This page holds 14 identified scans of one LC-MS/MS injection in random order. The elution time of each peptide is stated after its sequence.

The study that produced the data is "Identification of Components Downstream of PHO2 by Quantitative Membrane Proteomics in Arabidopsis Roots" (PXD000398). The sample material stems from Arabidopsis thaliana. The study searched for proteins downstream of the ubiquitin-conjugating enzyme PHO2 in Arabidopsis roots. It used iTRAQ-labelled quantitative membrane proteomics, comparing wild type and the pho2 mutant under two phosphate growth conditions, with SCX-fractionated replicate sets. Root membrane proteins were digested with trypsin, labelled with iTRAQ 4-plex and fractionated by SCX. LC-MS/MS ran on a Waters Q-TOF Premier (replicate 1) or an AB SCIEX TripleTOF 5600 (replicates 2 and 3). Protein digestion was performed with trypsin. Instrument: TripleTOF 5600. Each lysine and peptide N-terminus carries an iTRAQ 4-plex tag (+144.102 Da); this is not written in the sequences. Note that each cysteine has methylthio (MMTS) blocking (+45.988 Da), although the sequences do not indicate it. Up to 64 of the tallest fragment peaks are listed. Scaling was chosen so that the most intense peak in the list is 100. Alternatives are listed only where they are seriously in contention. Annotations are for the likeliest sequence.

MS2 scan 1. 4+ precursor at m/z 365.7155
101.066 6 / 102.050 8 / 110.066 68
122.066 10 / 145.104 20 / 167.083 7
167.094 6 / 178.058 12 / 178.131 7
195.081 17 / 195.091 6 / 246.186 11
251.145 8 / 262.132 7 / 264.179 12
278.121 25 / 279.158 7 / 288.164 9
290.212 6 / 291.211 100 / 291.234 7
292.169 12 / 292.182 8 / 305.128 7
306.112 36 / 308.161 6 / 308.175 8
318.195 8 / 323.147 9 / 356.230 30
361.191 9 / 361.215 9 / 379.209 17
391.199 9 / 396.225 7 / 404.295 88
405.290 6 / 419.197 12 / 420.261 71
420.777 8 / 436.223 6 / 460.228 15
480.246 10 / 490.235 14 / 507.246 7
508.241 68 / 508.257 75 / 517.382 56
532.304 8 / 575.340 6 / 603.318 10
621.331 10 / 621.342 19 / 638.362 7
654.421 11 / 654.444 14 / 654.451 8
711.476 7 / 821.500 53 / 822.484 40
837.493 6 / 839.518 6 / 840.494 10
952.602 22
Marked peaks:
y1 +K	291.211
y2 +I	404.295
y3 +L	517.382
y4 +H	654.444
y5 +G	711.476
y5++	356.230
y6 +Q	839.518
y6++	420.261
y7 +L	952.602
y8+++ +E	361.215
b1 +F	292.182
b2 +S	379.209
b3 +E	508.257
b4 +L	621.331
y6-NH3	822.484
b3-H2O	490.235
b4-H2O	603.318
a1	264.179
internal QGH	323.147
Possible identities:
#1 FSELQGHLIK: very strong
tR = 40.0 min

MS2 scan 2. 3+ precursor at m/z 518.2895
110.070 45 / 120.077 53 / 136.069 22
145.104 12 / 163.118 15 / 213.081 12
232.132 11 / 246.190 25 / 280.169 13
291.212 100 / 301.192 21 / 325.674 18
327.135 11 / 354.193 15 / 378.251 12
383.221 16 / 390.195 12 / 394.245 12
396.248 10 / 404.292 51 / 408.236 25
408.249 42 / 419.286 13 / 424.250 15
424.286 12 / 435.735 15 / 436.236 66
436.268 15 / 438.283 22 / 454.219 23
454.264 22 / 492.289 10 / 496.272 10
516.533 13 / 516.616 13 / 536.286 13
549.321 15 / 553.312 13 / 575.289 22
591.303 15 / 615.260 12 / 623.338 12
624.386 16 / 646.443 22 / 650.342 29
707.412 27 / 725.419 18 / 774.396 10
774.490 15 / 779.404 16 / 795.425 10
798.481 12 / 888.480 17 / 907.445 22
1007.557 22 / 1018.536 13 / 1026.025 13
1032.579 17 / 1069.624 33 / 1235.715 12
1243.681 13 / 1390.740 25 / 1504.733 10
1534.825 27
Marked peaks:
y1 +K	291.212
y2 +I	404.292
y5 +QEL	774.490
y7 +DE	1018.536
b3 +GPH	436.236
b5 +VD	650.342
b5++	325.674
b6++ +E	390.195
b7 +Q	907.445
b7++	454.219
b9++ +EL	575.289
a3	408.249
imm H	110.070
Possible identities:
#1 GPHVDEQELIK: very strong
tR = 28.3 min

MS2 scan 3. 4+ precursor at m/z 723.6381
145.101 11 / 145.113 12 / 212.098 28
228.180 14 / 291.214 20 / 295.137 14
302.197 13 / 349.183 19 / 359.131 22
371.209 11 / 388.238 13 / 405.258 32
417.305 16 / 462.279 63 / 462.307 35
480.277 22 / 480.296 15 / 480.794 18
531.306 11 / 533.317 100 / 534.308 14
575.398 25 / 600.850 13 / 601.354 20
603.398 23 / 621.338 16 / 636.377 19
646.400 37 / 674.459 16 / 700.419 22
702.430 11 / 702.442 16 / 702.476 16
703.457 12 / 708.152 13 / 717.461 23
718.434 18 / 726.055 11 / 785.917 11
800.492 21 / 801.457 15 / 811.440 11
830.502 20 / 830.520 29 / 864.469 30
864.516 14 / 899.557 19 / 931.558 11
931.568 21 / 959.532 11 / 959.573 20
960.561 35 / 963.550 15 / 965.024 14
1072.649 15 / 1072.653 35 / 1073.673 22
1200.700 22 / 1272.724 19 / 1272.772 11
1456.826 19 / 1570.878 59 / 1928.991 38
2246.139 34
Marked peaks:
y1 +K	291.214
y2 +N	405.258
y3 +G	462.279
y4 +A	533.317
y5 +L	646.400
y7 +M[+15.9949]A	864.469
y8 +V	963.550
b1 +K	417.305
b2++ +W	302.197
b3 +V	702.442
b4 +Q	830.520
b5 +E	959.573
b5++	480.277
b6 +L	1072.649
b7 +Q	1200.700
b7++	600.850
b8++ +A	636.377
b10 +QG	1456.826
b11 +N	1570.878
b11++	785.917
b14 +PNM[+15.9949]	1928.991
b17 +VM[+15.9949]A	2246.139
y2-NH3	388.238
y6-NH3	700.419
a2	575.398
a3	674.459
a5	931.558
Possible identities:
#1 KWVQELQAQGNPNM[+15.9949]VM[+15.9949]ALAGNK: very strong
tR = 49.6 min

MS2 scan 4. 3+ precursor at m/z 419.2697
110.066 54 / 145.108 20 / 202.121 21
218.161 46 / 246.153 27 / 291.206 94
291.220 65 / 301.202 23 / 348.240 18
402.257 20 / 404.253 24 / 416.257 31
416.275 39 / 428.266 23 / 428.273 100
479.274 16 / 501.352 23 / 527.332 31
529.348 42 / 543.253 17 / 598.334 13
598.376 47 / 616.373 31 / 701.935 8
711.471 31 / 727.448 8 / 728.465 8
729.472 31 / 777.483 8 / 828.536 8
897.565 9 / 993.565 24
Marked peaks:
y1 +K	291.220
y2 +H	428.273
y3 +V	527.332
y5 +SL	727.448
y7 +GI	897.565
b1 +T	246.153
b3 +IG	416.257
b4 +I	529.348
b5 +S	616.373
b6 +L	729.472
b7 +V	828.536
b5-H2O	598.376
a1	218.161
a4	501.352
whole tag	145.108
Possible identities:
#1 TIGISLVHK: very strong
tR = 34.4 min

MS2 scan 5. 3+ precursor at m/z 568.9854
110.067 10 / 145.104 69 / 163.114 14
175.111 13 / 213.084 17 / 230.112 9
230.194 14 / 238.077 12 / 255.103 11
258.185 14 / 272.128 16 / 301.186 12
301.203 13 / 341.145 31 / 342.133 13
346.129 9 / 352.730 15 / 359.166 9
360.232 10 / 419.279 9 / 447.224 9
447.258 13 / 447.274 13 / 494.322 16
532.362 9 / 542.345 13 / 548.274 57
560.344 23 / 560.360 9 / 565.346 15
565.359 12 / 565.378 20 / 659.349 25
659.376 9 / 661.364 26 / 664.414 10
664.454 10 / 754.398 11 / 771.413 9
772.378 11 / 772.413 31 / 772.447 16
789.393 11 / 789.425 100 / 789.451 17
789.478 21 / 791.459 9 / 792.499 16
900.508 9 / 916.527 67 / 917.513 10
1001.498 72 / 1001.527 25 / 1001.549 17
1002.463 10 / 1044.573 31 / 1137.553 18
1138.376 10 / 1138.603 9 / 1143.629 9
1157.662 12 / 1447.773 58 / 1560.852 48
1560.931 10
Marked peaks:
y4	447.224
y5 +T	548.274
y6 +I	661.364
y7 +Q	789.425
y9 +PD	1001.498
y12 +SSK	1447.773
b4++	352.730
b6 +PD	916.527
b7 +Q	1044.573
b8 +I	1157.662
y3-NH3	359.166
y7-H2O	771.413
y7-NH3	772.378
a1	230.194
internal PDQ	341.145
Possible identities:
#1 ISSKPDQITASNR: very strong
tR = 22.8 min

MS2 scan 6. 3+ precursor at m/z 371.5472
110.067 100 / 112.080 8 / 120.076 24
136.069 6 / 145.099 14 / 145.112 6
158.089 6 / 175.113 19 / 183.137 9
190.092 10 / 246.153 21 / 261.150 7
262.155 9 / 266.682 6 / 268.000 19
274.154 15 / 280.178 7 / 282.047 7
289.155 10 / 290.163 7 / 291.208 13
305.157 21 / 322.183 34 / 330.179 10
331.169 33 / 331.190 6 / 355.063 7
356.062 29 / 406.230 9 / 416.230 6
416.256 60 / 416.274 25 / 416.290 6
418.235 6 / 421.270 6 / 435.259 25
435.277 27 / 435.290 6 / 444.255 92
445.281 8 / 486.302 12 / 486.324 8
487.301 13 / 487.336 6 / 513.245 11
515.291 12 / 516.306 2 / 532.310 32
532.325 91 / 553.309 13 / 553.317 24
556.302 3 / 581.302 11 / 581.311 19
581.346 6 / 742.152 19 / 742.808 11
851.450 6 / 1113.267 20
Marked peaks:
y2 +FR	322.183
y3 +I	435.277
y4 +P	532.325
b1 +E	274.154
b2 +G	331.169
b3 +L	444.255
b4 +H	581.311
y1-NH3	158.089
y2-NH3	305.157
y3-NH3	418.235
y4-NH3	515.291
a1	246.153
a3	416.256
a4	553.317
Possible identities:
#1 EGLHPIFR: very strong
tR = 28.9 min

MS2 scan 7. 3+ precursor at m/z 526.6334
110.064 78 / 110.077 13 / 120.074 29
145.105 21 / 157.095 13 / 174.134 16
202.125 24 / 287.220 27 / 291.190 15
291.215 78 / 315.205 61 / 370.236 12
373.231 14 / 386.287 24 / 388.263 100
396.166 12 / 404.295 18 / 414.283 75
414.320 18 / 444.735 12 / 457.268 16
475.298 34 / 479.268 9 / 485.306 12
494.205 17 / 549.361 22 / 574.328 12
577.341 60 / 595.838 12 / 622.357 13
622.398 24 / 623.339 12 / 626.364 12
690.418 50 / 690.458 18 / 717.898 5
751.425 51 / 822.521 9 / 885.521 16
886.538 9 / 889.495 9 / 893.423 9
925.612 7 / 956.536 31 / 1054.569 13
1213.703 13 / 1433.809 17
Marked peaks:
y1 +K	291.215
y2 +P	388.263
y3 +S	475.298
y4 +F	622.357
y5 +E	751.425
y6++ +H	444.735
b3 +GLV	414.283
b4 +Y	577.341
b5 +L	690.418
b7 +HE	956.536
y9-H2O++	623.339
a1	174.134
a2	287.220
a3	386.287
Possible identities:
#1 GLVYLHEFSPK: very strong
tR = 48.4 min

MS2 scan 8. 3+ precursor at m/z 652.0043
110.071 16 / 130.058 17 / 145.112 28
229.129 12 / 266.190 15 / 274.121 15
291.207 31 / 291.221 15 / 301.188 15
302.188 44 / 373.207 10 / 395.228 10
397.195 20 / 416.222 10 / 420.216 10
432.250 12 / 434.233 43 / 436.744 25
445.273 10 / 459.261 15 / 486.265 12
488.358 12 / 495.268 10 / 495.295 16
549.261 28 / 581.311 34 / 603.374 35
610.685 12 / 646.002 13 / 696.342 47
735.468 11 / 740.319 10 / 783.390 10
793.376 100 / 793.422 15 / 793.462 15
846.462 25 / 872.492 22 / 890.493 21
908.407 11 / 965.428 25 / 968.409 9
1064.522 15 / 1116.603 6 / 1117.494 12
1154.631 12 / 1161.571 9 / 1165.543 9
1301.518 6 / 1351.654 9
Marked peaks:
y4	434.233
y5 +D	549.261
y6 +F	696.342
y7 +P	793.376
y7++	397.195
y8 +D	908.407
y9 +G	965.428
y11 +TV	1165.543
b3 +AKD	603.374
b3++	302.188
b4++ +W	395.228
b5 +T	890.493
b6++ +V	495.295
b8++ +GD	581.311
y2-NH3	229.129
y4-H2O	416.222
b5-H2O	872.492
b5-H2O++	436.744
precursor-H2O+++	646.002
Possible identities:
#1 AKDWTVGDPFDSTAR: very strong
tR = 45.1 min

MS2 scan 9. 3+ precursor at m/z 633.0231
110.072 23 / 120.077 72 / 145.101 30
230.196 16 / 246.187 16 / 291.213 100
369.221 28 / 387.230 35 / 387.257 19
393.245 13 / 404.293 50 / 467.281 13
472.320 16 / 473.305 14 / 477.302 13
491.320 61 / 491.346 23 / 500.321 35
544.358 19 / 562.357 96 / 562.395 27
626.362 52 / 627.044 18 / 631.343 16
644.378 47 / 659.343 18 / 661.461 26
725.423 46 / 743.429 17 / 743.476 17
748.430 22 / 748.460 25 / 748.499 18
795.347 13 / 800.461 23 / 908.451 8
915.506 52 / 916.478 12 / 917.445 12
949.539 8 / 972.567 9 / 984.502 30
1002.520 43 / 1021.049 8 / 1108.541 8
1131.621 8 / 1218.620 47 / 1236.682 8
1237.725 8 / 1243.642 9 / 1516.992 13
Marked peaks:
y1 +K	291.213
y2 +L	404.293
y3 +S	491.320
y4 +A	562.357
y6 +SV	748.460
b2 +IE	387.230
b3 +I	500.321
b5 +GS	644.378
b6 +V	743.429
b7 +G	800.461
b8 +D	915.506
b9 +S	1002.520
y4-H2O	544.358
y11-NH3	1236.682
b2-H2O	369.221
b5-H2O	626.362
b6-H2O	725.423
b9-H2O	984.502
b11-H2O	1218.620
a1	230.196
a3	472.320
imm F	120.077
Possible identities:
#1 IEIGSVGDSFSVASLK: very strong
tR = 68.8 min

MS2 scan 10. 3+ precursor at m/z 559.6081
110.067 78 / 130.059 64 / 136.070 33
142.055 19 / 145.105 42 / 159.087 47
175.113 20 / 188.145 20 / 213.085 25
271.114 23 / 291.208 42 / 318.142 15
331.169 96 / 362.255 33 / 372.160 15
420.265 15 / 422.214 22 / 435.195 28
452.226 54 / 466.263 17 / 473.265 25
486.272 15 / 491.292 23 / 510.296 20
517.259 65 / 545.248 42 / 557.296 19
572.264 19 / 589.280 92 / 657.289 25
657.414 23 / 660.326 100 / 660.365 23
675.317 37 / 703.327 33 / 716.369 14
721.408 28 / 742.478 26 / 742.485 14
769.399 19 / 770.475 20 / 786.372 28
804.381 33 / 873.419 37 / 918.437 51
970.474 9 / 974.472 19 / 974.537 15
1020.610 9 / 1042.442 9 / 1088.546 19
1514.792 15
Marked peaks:
y3 +YNR	452.226
y4 +H	589.280
y5 +A	660.326
y7 +NV	873.419
y8 +T	974.472
b2 +AD	331.169
b3 +W	517.259
b4 +W	703.327
b5 +T	804.381
b6 +N	918.437
b8 +VA	1088.546
y3-NH3	435.195
y4-NH3	572.264
b5-H2O	786.372
internal NVAH	422.214
Possible identities:
#1 ADWWTNVAHYNR: very strong
tR = 51.0 min

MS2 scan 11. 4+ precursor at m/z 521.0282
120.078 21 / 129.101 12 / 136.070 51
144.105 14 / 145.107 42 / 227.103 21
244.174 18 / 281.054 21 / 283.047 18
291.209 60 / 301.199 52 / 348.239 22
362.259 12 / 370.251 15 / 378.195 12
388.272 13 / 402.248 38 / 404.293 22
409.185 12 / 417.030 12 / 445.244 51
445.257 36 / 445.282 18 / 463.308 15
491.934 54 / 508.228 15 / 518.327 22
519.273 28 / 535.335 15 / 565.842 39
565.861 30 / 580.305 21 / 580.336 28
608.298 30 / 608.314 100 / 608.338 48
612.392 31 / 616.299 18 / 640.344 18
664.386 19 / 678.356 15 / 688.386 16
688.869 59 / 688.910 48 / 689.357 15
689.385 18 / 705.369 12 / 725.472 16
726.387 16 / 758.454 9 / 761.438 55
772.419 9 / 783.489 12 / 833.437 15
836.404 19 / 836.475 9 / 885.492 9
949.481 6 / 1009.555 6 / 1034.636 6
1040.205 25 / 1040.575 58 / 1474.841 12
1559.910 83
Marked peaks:
y2 +IK	404.293
y3 +M	535.335
y4 +E	664.386
y5 +P	761.438
y7++ +PK	565.842
y8++ +C	640.344
y9++ +P	688.869
y10+++ +P	491.934
b1 +V	244.174
b3 +SN	445.257
b4 +Y	608.314
b5 +P	705.369
Possible identities:
#1 VSNYPPCPKPEMIK: very strong
tR = 45.7 min

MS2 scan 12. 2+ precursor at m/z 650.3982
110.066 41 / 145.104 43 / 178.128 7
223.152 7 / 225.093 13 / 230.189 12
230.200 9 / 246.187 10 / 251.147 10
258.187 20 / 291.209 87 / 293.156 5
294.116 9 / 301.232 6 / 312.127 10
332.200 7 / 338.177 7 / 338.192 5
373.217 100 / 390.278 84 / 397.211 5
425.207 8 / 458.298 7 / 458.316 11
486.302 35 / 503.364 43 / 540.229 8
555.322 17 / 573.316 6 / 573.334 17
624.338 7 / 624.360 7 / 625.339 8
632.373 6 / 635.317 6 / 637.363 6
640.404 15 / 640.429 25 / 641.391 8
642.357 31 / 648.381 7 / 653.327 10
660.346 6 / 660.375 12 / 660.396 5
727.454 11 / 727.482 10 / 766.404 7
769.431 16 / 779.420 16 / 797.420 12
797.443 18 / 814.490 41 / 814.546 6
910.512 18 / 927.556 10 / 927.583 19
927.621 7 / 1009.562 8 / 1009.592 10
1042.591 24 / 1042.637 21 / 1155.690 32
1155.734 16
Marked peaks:
y2 +VK	390.278
y3 +I	503.364
y4 +H	640.429
y5 +S	727.454
y6 +S	814.490
y7 +L	927.583
y8 +D	1042.591
b2 +ID	373.217
b3 +L	486.302
b4 +S	573.334
b5 +S	660.375
b6 +H	797.420
b7 +I	910.512
b8 +V	1009.592
b4-H2O	555.322
b5-H2O	642.357
b6-H2O	779.420
a1	230.200
a3	458.316
a5	632.373
a6	769.431
precursor-H2O++	641.391
internal HI	251.147
internal SSH-H2O	294.116
internal SSH	312.127
Possible identities:
#1 IDLSSHIVK: very strong
tR = 33.0 min

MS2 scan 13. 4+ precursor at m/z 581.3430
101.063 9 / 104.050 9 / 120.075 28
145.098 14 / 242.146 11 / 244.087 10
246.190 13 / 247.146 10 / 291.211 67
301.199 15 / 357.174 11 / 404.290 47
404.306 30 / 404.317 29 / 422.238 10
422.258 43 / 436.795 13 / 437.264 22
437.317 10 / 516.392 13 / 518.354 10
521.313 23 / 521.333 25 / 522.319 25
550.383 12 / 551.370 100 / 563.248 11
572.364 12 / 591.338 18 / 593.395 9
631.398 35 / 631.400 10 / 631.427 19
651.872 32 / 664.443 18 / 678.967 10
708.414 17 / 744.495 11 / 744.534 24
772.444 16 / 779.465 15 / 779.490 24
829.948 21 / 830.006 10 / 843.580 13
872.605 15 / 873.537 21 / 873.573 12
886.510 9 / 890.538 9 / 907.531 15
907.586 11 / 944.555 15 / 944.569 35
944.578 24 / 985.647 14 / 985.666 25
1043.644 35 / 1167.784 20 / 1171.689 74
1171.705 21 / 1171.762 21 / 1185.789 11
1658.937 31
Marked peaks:
y1 +K	291.211
y2 +L	404.306
y3 +F	551.370
y4 +I	664.443
y5 +D	779.490
y6 +Q	907.531
b3 +VKD	631.400
b4 +L	744.495
b5 +E	873.537
b5++	437.264
b6 +A	944.569
b7 +V	1043.644
b7++	522.319
b8 +Q	1171.689
b9++ +M	651.872
b10++ +L	708.414
b11++ +Q	772.444
b12++ +D	829.948
b13++ +I	886.510
Possible identities:
#1 VKDLEAVQMLQDIFLK: very strong
tR = 97.7 min

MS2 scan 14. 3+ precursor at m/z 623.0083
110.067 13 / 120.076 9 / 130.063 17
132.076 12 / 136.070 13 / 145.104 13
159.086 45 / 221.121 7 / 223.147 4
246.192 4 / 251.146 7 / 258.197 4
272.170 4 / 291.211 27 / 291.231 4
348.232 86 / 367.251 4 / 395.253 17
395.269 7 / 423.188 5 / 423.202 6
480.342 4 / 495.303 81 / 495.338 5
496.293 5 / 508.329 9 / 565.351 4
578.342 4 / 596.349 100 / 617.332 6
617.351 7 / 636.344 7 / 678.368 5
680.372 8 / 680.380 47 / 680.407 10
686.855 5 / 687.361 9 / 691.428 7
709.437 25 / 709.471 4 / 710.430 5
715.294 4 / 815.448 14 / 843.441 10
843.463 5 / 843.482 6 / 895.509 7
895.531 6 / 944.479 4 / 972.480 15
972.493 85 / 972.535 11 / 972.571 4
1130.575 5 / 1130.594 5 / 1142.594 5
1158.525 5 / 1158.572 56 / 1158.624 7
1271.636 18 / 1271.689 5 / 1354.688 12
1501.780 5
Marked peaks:
y1 +K	291.211
y2 +G	348.232
y3 +F	495.303
y4 +T	596.349
y5 +L	709.437
y6 +W	895.509
b1 +L	258.197
b2 +H	395.253
b3 +L	508.329
b4 +G	565.351
b5 +D	680.380
b6 +Y	843.441
b7 +E	972.493
b8 +W	1158.572
b9 +L	1271.636
b10++ +T	686.855
y4-H2O	578.342
y5-H2O	691.428
b10-H2O	1354.688
b11-H2O	1501.780
a2	367.251
a3	480.342
a6	815.448
a8	1130.575
precursor-NH3+++	617.332
Possible identities:
#1 LHLGDYEWLTFGK: very strong
tR = 74.2 min